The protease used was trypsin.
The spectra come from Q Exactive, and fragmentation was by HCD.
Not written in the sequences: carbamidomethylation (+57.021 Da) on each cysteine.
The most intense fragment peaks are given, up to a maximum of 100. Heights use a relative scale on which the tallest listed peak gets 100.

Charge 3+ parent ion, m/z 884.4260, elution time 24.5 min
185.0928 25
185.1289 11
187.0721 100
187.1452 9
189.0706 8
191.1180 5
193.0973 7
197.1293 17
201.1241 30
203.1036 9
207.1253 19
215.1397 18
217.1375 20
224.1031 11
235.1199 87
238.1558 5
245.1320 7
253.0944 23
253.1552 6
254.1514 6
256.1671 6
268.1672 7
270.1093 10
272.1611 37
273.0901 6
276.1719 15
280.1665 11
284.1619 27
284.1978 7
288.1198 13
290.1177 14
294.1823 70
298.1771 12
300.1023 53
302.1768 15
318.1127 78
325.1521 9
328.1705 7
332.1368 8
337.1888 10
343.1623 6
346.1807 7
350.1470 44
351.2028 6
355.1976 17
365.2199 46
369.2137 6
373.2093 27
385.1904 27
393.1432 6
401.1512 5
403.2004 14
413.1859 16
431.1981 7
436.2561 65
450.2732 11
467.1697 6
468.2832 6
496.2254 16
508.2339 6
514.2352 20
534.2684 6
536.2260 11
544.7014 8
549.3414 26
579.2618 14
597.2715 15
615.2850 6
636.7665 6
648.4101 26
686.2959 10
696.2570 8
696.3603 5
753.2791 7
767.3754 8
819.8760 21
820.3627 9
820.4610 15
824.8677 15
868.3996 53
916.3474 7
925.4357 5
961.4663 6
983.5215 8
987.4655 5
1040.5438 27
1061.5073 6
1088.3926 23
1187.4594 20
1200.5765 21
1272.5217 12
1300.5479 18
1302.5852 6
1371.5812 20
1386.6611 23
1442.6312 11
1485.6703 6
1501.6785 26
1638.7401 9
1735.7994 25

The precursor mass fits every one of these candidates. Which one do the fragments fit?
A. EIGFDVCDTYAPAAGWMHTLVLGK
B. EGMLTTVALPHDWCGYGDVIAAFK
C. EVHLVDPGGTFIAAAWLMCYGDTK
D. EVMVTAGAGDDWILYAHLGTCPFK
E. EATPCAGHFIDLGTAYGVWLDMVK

B
Matched b and y ion counts: 0 for A, 18 for B, 0 for C, 1 for D and 0 for E.

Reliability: 0.99
Ions assigned:
185.0928 → internal-TT-H2O
185.1289 → internal-AL
187.0721 → b2
187.1452 → internal-LT-CO
189.0706 → internal-GM
197.1293 → internal-LT-H2O
201.1241 → internal-TV
203.1036 → internal-TT
207.1253 → internal-PH-CO
215.1397 → internal-LT
217.1375 → internal-ML-CO
235.1199 → internal-PH
245.1320 → internal-ML
253.0944 → internal-HD
254.1514 → internal-TVA-H2O
256.1671 → internal-IAA
272.1611 → internal-TVA
276.1719 → y2-H2O
284.1978 → internal-VAL
290.1177 → a3
294.1823 → y2
300.1023 → b3-H2O
318.1127 → b3
328.1705 → internal-MLT-H2O
346.1807 → internal-MLT
350.1470 → internal-PHD
365.2199 → y3
373.2093 → internal-TTVA
393.1432 → internal-GYGD
403.2004 → a4
413.1859 → b4-H2O
431.1981 → b4
436.2561 → y4
514.2352 → b5-H2O
536.2260 → internal-PHDW
549.3414 → y5
615.2850 → b6-H2O
648.4101 → y6
696.2570 → internal-PHDWC
753.2791 → internal-PHDWCG
819.8760 → y14 2+
820.4610 → y8
868.3996 → y15 2+
983.5215 → y9
1040.5438 → y10
1200.5765 → y11
1386.6611 → y12
1501.6785 → y13
1638.7401 → y14
1735.7994 → y15